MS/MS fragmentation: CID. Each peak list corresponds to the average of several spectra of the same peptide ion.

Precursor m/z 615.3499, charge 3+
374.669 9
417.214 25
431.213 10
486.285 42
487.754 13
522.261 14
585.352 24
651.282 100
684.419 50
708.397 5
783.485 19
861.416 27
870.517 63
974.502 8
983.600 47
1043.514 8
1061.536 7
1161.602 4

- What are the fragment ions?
  486.285 is y4 | 585.352 is y5 +V | 684.419 is y6 +V | 783.485 is y7 +V | 870.517 is y8 +S | 983.600 is y9 +L | 417.214 is b3 +YRP | 651.282 is b5 +SM(+15.99) | 374.669 is b6++ +P | 861.416 is b7 +I | 431.213 is b7++ | 974.502 is b8 +L | 487.754 is b8++ | 1061.536 is b9 +S | 1043.514 is b9-H2O | 522.261 is b9-H2O++

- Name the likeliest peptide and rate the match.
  {"YRPSM(+15.99)PILSVVVPELK": "almost certain"}

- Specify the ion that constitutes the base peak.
  The ion observed at m/z 651.282 is b5. It represents the first 5 residues (YRPSM), charge 1+.

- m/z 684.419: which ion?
  The signal at m/z 684.419 is annotated y6: the last 6 residues (VVPELK), charge 1+.

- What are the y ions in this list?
  y4, y5, y6, y7, y8 and y9.

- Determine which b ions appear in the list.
  b3, b5, b6, b7, b8 and b9.